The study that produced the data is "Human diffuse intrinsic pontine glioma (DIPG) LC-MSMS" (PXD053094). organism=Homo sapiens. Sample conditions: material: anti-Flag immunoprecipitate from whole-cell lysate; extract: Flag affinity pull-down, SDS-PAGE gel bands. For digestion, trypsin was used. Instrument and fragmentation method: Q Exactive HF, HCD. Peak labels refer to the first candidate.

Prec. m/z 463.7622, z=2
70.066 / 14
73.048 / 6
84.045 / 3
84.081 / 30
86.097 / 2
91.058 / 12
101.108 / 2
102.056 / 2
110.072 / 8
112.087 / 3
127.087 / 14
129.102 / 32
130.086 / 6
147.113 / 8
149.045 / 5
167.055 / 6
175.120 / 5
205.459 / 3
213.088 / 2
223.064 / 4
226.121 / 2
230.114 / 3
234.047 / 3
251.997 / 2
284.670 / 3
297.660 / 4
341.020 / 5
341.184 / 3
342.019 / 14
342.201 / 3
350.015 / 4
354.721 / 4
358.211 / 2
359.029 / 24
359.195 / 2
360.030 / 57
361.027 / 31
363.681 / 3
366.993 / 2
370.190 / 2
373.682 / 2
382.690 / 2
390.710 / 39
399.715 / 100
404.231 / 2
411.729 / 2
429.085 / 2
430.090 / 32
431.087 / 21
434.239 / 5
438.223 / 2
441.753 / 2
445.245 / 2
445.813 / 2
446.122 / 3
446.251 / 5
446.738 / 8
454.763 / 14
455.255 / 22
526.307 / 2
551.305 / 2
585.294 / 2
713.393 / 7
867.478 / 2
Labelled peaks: nothing assigned
Best hit: not identified
Observed mass: 925.510 Da